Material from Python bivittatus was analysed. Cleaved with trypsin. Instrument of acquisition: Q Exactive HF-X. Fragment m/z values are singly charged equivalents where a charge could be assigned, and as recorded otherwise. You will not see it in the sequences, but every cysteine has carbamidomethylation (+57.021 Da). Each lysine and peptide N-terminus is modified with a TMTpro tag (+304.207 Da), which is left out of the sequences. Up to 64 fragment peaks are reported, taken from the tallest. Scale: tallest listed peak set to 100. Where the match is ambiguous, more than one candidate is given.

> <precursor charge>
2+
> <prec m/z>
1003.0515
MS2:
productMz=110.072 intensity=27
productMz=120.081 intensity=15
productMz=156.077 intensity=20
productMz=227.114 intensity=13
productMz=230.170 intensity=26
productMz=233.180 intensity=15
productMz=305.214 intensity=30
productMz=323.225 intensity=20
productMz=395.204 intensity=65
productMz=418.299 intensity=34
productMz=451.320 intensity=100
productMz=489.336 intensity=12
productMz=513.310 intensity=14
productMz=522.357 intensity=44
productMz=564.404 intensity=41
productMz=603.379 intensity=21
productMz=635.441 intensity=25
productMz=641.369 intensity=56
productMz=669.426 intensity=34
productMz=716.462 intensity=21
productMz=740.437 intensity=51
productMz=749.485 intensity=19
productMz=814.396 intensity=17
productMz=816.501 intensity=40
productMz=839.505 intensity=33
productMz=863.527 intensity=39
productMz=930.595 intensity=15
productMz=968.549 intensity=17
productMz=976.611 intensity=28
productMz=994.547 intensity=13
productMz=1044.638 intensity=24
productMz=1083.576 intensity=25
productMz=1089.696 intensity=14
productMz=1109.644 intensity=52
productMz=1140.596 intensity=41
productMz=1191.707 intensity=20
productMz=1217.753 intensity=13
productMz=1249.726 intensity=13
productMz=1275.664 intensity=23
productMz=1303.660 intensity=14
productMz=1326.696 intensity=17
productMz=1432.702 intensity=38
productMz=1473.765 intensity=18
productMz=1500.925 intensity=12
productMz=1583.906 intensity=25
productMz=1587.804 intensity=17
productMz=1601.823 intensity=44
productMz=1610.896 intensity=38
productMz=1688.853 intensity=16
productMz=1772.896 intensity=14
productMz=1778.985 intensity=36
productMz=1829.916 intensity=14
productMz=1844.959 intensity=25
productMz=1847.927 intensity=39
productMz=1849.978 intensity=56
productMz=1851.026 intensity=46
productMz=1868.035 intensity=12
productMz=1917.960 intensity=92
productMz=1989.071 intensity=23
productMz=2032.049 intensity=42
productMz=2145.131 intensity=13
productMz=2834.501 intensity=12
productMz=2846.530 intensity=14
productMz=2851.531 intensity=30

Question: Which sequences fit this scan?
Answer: LANITLNFGPQHPAAH (confidence 99%)

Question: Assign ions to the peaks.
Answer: 110.07 = imm. H; 120.08 = imm. F; 156.08 = y1; 227.11 = y2; 305.21 = tag ion; 395.20 = y4; 418.30 = b1; 489.34 = b2; 603.38 = b3; 716.46 = b4; 814.40 = y8; 930.60 = b6; 994.55 = precursor-17^2+; 1044.64 = b7; 1191.71 = b8; 1587.80 = y15; 1610.90 = b12; 1778.99 = b14

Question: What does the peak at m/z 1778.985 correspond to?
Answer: For m/z 1778.985, the assignment is b14: the first 14 residues (LANITLNFGPQHPA), charge 1+.

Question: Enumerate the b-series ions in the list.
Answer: b1, b2, b3, b4, b6, b7, b8, b12 and b14.

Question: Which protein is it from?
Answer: NADH dehydrogenase [ubiquinone] iron-sulfur protein 2, mitochondrial (NDUFS2, A0A9F2KV97), residues 72 to 87.

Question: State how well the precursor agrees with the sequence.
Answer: Compared with the calculated m/z (1003.0506), the error amounts to +0.9 ppm.